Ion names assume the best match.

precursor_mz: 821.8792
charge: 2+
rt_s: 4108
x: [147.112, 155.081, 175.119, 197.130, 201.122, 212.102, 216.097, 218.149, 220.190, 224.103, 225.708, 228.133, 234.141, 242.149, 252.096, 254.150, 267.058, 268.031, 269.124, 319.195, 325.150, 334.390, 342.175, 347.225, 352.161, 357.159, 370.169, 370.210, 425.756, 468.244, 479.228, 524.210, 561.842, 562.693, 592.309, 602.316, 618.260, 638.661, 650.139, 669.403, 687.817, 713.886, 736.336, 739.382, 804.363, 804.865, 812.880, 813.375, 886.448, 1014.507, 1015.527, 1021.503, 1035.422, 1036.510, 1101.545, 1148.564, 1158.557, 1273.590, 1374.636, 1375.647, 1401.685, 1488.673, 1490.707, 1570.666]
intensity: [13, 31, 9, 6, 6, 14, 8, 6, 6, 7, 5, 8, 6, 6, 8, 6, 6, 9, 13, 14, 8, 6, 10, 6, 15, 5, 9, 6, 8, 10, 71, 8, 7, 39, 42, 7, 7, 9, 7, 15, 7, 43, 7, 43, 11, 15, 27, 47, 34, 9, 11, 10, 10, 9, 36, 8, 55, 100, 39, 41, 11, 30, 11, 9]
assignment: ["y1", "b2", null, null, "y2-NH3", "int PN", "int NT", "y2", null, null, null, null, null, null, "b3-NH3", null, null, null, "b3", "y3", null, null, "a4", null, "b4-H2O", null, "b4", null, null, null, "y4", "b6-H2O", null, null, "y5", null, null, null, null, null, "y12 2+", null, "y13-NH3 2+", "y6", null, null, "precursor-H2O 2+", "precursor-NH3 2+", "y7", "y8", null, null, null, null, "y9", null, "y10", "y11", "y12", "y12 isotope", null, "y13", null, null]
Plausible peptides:
* GPNTN(deam)GSQFFIC(cam)TAK (very high)
Share of listed intensity explained: 67% | Bonds covered: 13 of 14

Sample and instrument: The origin of the sample is Homo sapiens. Experimental condition: strain: NB4; material: cells; medium: RPMI-1640; method: label-free nanoLC-MS/MS, Q Exactive, Top10 HCD. Fragmentation technique: HCD.